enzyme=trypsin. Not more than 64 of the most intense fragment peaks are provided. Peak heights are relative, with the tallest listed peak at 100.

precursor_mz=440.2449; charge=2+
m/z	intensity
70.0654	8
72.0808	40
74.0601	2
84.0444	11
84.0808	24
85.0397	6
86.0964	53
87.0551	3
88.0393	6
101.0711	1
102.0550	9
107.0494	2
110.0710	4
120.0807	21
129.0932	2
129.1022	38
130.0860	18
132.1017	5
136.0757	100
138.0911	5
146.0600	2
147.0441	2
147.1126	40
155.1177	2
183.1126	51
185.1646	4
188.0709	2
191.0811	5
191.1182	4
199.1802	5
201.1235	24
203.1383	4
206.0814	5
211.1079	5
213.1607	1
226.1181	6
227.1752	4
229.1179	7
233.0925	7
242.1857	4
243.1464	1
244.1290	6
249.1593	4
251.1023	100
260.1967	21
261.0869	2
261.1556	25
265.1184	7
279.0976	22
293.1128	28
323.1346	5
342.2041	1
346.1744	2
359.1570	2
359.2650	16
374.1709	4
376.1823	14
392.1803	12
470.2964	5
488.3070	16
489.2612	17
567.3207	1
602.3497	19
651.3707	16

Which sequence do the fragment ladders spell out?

The uncharged mass of the precursor at m/z 440.2449 (2+) is 878.475 Da.

Start at 19.018 (water plus a proton) and follow the y series from the C-terminus:
y1 147.1126: +128.0948 = K
y2 260.1967: +113.0841 = L/I
y3 359.2650: +99.0683 = V
y4 488.3070: +129.0420 = E
y5 651.3707: +163.0637 = Y
From the final y ion to the whole peptide (MH+): 228.11 = perhaps D + L/I, or E + V, or M + P (order unknown)

b ladder from the N-terminus, baseline proton = 1.007:
b2 229.1179: +228.1106 = perhaps D + L/I, or E + V, or M + P (order unknown)
b3 392.1803: +163.0624 = Y

These singly charged ions give only part of the sequence: [228.1106]YEVLK. Read L as L or I.

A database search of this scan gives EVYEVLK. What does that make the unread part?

- EV: calculated 228.111, observed 228.1106
Total: 878.475 Da calculated, 878.475 Da from the precursor.

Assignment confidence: almost certain
Peak identities: 72.0808 = Imm-V | 84.0444 = Imm-E-H2O | 84.0808 = Imm-K-NH3 | 86.0964 = Imm-L/I | 102.0550 = a1+ | 129.1022 = y1-H2O+ | 130.0860 = y1-NH3+ | 136.0757 = Imm-Y | 147.1126 = y1+ | 185.1646 = int. VL-CO | 201.1235 = a2+ | 211.1079 = b2-H2O+ | 213.1607 = int. VL | 229.1179 = b2+ | 242.1857 = y2-H2O+ | 260.1967 = y2+ | 265.1184 = int. YE-CO | 293.1128 = int. YE | 342.2041 = int. EVL | 359.2650 = y3+ | 374.1709 = b3-H2O+ | 392.1803 = b3+ | 470.2964 = y4-H2O+ | 488.3070 = y4+ | 651.3707 = y5+